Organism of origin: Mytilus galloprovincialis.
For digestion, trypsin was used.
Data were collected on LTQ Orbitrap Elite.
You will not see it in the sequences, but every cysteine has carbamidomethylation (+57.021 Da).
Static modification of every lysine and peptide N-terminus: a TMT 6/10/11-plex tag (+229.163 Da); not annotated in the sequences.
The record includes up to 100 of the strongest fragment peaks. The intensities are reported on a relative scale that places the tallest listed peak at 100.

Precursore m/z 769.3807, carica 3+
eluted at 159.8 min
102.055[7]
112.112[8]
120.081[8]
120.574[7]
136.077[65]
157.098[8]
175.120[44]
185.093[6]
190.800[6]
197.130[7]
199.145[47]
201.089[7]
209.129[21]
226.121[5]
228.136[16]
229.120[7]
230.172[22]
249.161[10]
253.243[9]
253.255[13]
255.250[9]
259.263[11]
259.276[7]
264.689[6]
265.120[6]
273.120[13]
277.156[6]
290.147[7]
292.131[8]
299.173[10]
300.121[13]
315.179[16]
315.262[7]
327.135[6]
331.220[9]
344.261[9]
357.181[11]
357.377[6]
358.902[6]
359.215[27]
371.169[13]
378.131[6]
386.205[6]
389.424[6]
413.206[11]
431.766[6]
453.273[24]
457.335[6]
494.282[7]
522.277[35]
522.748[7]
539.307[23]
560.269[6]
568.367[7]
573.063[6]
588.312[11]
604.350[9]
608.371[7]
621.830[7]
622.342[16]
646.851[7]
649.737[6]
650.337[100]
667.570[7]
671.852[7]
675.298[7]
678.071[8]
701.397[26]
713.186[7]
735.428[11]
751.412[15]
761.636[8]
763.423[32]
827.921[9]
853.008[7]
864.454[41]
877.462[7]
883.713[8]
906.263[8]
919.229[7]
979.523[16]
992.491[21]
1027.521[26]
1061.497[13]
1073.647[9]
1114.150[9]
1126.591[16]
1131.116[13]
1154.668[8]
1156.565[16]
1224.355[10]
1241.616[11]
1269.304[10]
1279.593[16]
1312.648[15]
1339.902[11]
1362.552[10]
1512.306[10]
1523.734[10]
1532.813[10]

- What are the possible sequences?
  EYQLNDSAEYYLNALDR (high)

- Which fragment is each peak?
  650.337 is b3 | 136.077 is imm. Y | 175.120 is y1 | 864.454 is y7 | 522.277 is b2 | 763.423 is b4 | 359.215 is b1 | 701.397 is y6 | 1027.521 is y8 | 230.172 is cleaved tag | 992.491 is b6 | 228.136 is int LN | 622.342 is a3 | 1156.565 is y9 | 1279.593 is b9 | 273.120 is y2-NH3 | 588.312 is y5 | 735.428 is a4 | 249.161 is int YL-CO | 299.173 is int LNA | 331.220 is a1 | 292.131 is int YQ | 877.462 is b5 | 229.120 is int LD | 494.282 is a2 | 201.089 is int AE | 290.147 is y2 | 102.055 is imm. E | 327.135 is int YY | 386.205 is y3-NH3 | 277.156 is int YL